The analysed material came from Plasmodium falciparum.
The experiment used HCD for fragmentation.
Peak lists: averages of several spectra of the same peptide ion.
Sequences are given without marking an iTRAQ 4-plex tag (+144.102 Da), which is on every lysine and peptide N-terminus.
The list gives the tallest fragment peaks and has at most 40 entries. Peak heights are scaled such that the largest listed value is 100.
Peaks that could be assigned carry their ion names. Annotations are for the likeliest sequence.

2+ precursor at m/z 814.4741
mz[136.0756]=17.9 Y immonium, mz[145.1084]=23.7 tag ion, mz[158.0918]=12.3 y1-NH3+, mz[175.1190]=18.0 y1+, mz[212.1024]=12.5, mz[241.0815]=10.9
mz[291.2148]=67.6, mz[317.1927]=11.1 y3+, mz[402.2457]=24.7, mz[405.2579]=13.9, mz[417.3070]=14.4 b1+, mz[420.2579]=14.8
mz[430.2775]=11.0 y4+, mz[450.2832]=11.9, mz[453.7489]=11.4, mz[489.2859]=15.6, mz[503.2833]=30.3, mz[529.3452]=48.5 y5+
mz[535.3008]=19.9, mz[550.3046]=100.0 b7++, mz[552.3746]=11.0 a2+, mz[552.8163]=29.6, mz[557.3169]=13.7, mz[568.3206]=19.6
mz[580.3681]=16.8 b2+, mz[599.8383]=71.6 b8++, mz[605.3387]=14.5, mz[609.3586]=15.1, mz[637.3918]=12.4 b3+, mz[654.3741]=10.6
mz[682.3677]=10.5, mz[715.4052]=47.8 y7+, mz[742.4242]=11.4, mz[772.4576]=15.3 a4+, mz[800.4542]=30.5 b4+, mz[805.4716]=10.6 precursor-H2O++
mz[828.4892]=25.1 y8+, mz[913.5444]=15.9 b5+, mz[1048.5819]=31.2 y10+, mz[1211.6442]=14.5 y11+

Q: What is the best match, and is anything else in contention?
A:
  KYGYLGEVIAAR [99%]

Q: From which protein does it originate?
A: Cytoadherence-linked asexual protein 3.1 (CLAG3.1, O77310), residues 1278 to 1289.